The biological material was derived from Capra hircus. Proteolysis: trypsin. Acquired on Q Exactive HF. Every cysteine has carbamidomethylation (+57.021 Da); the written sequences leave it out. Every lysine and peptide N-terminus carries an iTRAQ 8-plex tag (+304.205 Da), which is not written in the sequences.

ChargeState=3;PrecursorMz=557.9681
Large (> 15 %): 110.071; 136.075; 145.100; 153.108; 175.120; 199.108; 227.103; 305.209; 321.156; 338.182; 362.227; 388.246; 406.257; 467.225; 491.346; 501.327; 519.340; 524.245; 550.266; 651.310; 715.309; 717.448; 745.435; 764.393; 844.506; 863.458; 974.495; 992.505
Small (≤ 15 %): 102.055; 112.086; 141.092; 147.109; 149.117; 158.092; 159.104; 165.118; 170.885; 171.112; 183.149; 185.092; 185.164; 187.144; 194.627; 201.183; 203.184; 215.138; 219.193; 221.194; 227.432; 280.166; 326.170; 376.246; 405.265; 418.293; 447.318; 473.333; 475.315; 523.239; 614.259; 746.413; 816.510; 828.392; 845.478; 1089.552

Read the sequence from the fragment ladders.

The precursor, m/z 557.9681 with charge state 3+, has neutral mass 1670.882 Da.

y series, read from the C-terminus, beginning at water plus a proton (19.018):
y1 175.120: +156.102 = R
y2 338.182: +163.062 = Y
y3 467.225: +129.043 = E
y4 614.259: +147.034 = M(+15.99)
y5 715.309: +101.050 = T
y6 828.392: +113.083 = L/I
What is left from the last y ion to MH+: 843.50 = a gap that this step does not resolve

b ions in order from the N-terminus, measured from a proton (1.007):
b1 406.257: +405.250 = T with the terminal +304.21
b2 519.340: +113.083 = L/I
b4 745.435: +226.095 = perhaps E + P (order unknown)
b5 844.506: +99.071 = V

That gives TL{226.095}VLTM(+15.99)EYR; these steps do not settle the rest. Mass does not tell L from I, so L stands for either.

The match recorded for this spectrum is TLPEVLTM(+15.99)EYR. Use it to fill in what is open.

226.095: PE, 226.095 by calculation
Whole peptide: calculated 1670.886 Da, measured 1670.882.

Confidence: confident
Fragment assignments: 175.120 = y1, 338.182 = y2, 467.225 = y3, 614.259 = y4, 715.309 = y5, 828.392 = y6, 406.257 = b1, 519.340 = b2, 745.435 = b4, 844.506 = b5, 158.092 = y1-NH3, 321.156 = y2-NH3, 651.310 = y5-CH4SO, 764.393 = y6-CH4SO, 863.458 = y7-CH4SO, 992.505 = y8-CH4SO, 1089.552 = y9-CH4SO, 501.327 = b2-H2O, 491.346 = a2, 717.448 = a4, 816.510 = a5, 326.170 = internal PEV, 102.055 = imm(E), 112.086 = imm(R-NH3), 136.075 = imm(Y)